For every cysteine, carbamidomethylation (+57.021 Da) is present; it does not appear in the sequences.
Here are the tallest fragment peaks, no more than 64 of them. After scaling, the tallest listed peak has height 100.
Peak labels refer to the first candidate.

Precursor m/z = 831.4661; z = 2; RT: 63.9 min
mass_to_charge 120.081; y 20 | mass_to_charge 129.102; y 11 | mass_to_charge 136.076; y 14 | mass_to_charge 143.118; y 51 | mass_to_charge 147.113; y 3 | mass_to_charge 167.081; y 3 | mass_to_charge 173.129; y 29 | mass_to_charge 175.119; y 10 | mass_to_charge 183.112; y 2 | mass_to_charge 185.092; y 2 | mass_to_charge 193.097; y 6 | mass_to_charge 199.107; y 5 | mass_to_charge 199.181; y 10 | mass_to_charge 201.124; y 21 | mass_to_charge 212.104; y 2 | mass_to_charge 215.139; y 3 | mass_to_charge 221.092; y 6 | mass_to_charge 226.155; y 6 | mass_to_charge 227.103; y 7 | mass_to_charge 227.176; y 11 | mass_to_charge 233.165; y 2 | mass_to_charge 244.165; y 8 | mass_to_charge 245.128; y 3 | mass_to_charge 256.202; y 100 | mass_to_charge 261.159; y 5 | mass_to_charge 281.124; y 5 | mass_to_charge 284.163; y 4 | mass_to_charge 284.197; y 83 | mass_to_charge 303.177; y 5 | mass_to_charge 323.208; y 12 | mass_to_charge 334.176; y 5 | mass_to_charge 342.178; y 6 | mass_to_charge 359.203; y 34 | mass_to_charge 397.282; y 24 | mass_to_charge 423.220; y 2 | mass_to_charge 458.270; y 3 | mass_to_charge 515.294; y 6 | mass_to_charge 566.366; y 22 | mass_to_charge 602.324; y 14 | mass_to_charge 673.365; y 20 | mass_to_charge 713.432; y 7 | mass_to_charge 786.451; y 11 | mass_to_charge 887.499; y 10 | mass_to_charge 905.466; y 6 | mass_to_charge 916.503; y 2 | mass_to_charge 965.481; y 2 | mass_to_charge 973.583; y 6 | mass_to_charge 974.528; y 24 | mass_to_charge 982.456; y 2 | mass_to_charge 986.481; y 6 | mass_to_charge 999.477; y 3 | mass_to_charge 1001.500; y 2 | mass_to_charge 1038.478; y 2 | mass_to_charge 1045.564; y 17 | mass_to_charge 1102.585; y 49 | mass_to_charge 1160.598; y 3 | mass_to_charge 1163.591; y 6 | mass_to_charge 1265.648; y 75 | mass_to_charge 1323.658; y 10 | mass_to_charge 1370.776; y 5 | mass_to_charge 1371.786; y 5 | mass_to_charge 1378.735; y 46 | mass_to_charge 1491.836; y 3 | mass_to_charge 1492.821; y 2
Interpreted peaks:
mz,ion
175.12,y1 +R
359.20,y3 +PS
458.27,y4 +V
515.29,y5 +G
602.32,y6 +S
673.37,y7 +A
786.45,y8 +L
887.50,y9 +T
974.53,y10 +S
1045.56,y11 +A
1378.74,y13 +YR[Methyl]
1491.84,y14 +I
284.20,b3 +GLI
245.13,y2-NH3
342.18,y3-NH3
143.12,a2
256.20,a3
167.08,internal PS-H2O
185.09,internal PS
199.18,internal LI-CO
215.14,internal TL
227.18,internal LI
284.16,internal VPS
136.08,imm Y
Best hit: GLIYR[Methyl]ASTLASGVPSR
P(correct): 85%
Molecular formula: C73H124N22O22
Calculated monoisotopic mass: 1660.9261 Da
Error: -5.1 ppm
Cleavages seen: 12 of 15
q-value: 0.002
Precursor neutral mass: 1660.918 Da
Order taken from the database: G1-L2, Y4-R5, P14-S15

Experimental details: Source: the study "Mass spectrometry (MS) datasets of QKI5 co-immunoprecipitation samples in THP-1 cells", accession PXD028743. The analysed material came from Homo sapiens. The digest was prepared with trypsin. MS2 spectra: HCD, acquired on Q Exactive.